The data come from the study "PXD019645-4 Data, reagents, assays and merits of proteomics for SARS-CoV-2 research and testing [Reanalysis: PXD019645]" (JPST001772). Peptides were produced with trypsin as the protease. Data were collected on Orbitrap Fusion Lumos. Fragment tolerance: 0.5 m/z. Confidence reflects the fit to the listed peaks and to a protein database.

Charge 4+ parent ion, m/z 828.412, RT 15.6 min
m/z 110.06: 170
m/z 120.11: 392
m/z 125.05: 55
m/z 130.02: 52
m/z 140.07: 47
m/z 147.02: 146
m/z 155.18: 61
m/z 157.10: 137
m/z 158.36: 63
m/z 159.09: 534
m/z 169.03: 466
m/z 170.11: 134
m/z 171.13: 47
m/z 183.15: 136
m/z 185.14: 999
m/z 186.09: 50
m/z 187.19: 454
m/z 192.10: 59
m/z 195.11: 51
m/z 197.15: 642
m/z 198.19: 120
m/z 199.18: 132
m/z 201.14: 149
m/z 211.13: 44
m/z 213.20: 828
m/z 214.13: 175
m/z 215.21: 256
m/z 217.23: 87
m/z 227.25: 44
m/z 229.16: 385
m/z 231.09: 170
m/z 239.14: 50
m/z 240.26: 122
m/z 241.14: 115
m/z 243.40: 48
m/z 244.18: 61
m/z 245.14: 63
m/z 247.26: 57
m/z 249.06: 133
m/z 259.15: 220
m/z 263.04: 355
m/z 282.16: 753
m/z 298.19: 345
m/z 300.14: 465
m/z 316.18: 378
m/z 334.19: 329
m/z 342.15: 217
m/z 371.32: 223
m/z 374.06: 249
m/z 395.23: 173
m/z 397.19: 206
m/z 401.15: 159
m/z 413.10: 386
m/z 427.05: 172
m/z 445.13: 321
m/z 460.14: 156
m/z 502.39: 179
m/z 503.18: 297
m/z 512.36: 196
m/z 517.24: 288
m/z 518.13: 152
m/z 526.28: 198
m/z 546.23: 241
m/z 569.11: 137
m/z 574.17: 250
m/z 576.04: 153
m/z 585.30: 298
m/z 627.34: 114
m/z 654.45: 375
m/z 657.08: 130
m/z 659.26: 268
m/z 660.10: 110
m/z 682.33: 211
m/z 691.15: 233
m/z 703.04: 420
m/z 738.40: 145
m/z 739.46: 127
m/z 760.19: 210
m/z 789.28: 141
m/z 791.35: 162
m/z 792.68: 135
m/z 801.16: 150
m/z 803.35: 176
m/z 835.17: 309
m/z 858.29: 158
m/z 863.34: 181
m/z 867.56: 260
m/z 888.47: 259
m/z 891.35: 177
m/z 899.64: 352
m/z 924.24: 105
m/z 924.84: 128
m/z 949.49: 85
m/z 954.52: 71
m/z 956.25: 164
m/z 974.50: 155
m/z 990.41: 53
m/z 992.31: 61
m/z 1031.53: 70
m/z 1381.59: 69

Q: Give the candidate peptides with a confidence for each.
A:
* VLSVEEFDALTPVIESSLHQVESM(ox)HGAGNAK (firm)

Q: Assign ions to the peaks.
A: 110.06 -> H immonium, 120.11 -> F immonium, 130.02 -> y1-NH3, 147.02 -> y1, 185.14 -> a2, 201.14 -> y2-NH3, 213.20 -> b2, 259.15 -> y6^2, 282.16 -> b3-H2O, 300.14 -> b3, 371.32 -> a4 or y4-H2O, 401.15 -> y8^2, 460.14 -> y5, 517.24 -> y6, 654.45 -> y7, 703.04 -> y20^3, 791.35 -> y15^2, 801.16 -> y8, 835.17 -> y16^2, 888.47 -> y9, 899.64 -> y17^2, 956.25 -> y18^2, 990.41 -> b9, 1381.59 -> y13

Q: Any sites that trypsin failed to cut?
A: None.

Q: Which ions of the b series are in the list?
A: b2, b3 and b9.

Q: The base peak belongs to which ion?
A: The peak at m/z 185.14 is a2: the first 2 residues (VL), charge 1+, minus CO.

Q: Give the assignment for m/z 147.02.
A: The peak at m/z 147.02 is assigned to y1, which represents the last residue (K), charge 1+.